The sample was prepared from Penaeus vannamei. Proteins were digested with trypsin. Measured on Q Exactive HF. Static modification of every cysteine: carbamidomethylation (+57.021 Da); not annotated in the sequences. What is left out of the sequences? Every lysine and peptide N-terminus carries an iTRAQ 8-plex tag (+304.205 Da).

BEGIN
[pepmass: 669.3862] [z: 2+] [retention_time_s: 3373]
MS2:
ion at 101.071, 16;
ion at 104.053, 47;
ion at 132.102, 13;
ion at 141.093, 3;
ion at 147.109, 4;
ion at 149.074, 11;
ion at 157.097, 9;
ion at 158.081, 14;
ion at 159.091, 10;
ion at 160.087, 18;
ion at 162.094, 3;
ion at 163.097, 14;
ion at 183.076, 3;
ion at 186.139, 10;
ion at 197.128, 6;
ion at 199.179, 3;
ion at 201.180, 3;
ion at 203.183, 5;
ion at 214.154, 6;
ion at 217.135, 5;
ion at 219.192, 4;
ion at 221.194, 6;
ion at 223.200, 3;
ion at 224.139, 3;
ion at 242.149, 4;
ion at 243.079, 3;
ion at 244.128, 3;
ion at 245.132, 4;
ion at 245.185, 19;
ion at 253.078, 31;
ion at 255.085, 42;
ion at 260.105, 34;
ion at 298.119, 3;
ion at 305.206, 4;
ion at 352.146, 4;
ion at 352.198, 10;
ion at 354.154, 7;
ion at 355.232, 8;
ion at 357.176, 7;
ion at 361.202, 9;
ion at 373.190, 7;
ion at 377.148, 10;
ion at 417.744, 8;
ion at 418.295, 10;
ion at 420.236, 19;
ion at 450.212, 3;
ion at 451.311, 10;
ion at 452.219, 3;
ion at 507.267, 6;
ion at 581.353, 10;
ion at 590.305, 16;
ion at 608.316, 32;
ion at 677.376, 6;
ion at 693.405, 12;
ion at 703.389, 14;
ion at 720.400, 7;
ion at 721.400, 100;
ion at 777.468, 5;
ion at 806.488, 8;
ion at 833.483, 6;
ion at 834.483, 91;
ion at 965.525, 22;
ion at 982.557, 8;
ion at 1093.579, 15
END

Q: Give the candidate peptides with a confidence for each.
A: DSTLIMQLL (prob. 99%)

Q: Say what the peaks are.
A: b4 = 721.40 | b5 = 834.48 | M immonium = 104.05 | internal MQ = 260.11 | b3 = 608.32 | b6 = 965.53 | y2 = 245.19 | b1 = 420.24 | Q immonium = 101.07 | b3-H2O = 590.31 | b7 = 1093.58 | b4-H2O = 703.39 | y1 = 132.10 | a4 = 693.41 | a5 = 806.49 | y3-H2O = 355.23 | internal IMQ = 373.19 | internal QL-CO = 214.15 | b2 = 507.27 | internal IM-CO = 217.14 | internal IM = 245.13 | internal QL = 242.15

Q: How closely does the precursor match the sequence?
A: Taking 669.3862 as the calculated m/z, the error equals 0.0 ppm.

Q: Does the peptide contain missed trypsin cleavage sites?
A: The peptide contains none.